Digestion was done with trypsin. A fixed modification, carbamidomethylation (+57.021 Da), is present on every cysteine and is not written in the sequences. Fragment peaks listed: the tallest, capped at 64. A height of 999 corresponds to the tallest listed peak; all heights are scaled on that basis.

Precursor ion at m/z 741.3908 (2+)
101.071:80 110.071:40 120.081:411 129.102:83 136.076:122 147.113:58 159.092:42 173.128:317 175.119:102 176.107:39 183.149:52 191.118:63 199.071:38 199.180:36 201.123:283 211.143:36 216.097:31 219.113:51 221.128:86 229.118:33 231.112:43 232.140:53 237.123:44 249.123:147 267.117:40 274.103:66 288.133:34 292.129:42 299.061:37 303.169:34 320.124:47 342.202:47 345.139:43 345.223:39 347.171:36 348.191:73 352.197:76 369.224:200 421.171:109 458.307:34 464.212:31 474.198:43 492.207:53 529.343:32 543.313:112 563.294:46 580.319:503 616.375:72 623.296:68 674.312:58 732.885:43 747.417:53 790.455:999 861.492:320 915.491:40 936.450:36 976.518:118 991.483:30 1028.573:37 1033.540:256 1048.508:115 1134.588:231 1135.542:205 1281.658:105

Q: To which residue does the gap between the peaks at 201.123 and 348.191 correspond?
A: The observed gap, 147.068, agrees with the residue mass of phenylalanine (F), 147.068.

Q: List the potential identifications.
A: SIFTGDAPIPNPPR
Confidence: confident

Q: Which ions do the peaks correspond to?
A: 175.119: y1, 369.224: y3, 580.319: y5, 790.455: y7, 861.492: y8, 976.518: y9, 1033.540: y10, 1134.588: y11, 1281.658: y12, 201.123: b2, 348.191: b3, 352.197: y3-NH3, 563.294: y5-NH3, 674.312: b7-H2O, 173.128: a2, 183.149: PI-CO internal, 211.143: PI internal, 221.128: FT-CO internal, 231.112: FT-H2O internal, 249.123: FT internal, 274.103: TGD internal, 345.139: TGDA internal, 421.171: FTGD internal, 120.081: Imm-F

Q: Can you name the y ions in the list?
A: y1, y3, y5, y7, y8, y9, y10, y11 and y12.

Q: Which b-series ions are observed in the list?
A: b2 and b3.

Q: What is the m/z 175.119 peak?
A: The ion y1 accounts for m/z 175.119: the last residue (R), charge 1+.